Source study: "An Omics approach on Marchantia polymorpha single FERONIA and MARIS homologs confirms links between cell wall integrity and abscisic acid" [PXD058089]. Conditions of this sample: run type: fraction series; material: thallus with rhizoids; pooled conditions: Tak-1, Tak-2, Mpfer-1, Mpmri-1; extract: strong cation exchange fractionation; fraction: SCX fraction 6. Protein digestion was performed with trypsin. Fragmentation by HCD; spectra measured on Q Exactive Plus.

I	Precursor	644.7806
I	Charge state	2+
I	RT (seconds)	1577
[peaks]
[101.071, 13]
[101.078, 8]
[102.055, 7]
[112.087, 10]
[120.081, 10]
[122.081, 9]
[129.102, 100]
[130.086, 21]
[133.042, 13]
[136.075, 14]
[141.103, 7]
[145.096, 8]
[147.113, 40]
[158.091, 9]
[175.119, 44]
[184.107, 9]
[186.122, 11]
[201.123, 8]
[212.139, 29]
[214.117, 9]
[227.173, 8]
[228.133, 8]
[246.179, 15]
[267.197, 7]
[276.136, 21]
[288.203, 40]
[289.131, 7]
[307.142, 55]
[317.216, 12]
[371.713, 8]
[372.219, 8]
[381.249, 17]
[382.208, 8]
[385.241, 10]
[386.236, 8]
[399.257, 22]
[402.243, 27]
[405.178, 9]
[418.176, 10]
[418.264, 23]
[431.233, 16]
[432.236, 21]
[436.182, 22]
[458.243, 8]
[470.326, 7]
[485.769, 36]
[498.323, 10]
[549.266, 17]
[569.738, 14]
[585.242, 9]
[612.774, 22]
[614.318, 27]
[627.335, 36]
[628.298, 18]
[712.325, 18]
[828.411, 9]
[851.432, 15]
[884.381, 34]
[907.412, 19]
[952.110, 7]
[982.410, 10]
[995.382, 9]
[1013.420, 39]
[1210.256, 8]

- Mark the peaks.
  y1 +K = 147.113, y2 +C(cam) = 307.142, y3 +E = 436.182, y4 +L = 549.266, y5 +Y = 712.325, y7 +GD = 884.381, y8 +E = 1013.420, b2 +M(ox)K = 276.136, b3 +E = 405.178, b8 = 982.410, y1-H2O = 129.102, y1-NH3 = 130.086, y2-H2O = 289.131, y3-H2O = 418.176, b2-CH4SO = 212.139, precursor-CH4SO++ = 612.774, imm(E) = 102.055, imm(C(cam)) = 133.042, imm(Y) = 136.075

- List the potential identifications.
  M(ox)KEGDYLEC(cam)K (99%)

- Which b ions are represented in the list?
  b2, b3 and b8.